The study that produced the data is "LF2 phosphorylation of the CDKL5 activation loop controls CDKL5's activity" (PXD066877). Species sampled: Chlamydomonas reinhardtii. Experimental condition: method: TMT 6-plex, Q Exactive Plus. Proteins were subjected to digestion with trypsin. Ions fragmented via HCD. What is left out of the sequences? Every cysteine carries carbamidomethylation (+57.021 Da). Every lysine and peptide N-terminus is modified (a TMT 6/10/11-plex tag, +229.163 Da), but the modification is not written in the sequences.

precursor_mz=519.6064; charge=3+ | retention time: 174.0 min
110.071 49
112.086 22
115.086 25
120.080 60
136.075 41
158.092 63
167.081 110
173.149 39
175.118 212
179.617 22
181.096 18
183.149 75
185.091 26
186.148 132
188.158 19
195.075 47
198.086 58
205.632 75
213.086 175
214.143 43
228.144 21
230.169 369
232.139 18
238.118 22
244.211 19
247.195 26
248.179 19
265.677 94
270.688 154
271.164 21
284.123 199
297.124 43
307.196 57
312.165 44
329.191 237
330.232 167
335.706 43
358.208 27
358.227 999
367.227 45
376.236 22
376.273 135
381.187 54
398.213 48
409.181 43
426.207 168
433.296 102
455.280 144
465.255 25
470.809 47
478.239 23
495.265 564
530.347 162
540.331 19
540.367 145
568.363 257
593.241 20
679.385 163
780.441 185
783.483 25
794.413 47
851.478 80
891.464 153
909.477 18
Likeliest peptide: QPIPDALPS[Phospho]PGR
Probability: 99%
Lower-ranked matches: -
Modifications: phosphorylation on S9
Molecular formula: C63[13C]4H111N17[15N]O22P
Calculated mass: 1555.7962 Da
Bond coverage: 9 of 11
Source protein: Uncharacterized protein (CHLRE_04g216000v5, A0A2K3DTQ6)
Protein positions: 453-464
Stretches of unproven order: P4-D5, P8-S9
Peak identities:
- 175.118: y1
- 232.139: y2
- 329.191: y3
- 593.241: y5
- 297.124: y5^2+
- 358.227: b1
- 455.280: b2
- 568.363: b3
- 780.441: b5
- 851.478: b6
- 158.092: y1-NH3
- 312.165: y3-NH3
- 398.213: y4-H3PO4
- 495.265: y5-H3PO4
- 679.385: y7-H3PO4
- 794.413: y8-H3PO4
- 891.464: y9-H3PO4
- 330.232: a1
- 540.367: a3
- 185.091: int(PD-CO)
- 213.086: int(PD)
- 284.123: int(PDA)
- 112.086: immonium R-NH3
- 230.169: intact tag